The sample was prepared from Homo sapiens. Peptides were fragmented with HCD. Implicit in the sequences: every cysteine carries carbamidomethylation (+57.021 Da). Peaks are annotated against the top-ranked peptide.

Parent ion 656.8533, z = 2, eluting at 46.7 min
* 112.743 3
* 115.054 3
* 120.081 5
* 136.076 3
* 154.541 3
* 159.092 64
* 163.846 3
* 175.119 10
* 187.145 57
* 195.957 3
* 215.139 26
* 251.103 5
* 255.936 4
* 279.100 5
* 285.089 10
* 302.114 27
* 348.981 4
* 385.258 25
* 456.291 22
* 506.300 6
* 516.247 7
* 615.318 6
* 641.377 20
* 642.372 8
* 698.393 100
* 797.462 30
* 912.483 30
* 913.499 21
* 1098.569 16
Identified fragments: 175.119 y1, 385.258 y3, 456.291 y4, 641.377 y6, 698.393 y7, 797.462 y8, 912.483 y9, 1098.569 y10, 215.139 b2, 516.247 b4, 615.318 b5, 187.145 a2, 302.114 int WD, 159.092 imm W
Matches:
  TLWDVGGQAPLR, probability 0.99
Mods: none
Theoretical neutral mass: 1311.6935 Da
Error: -1.1 ppm
Intensity explained: 84%
Bond coverage: 8 of 11
From protein: ADP-ribosylation factor-like protein 11 (ARL11, Q969Q4)
Residues: 60-71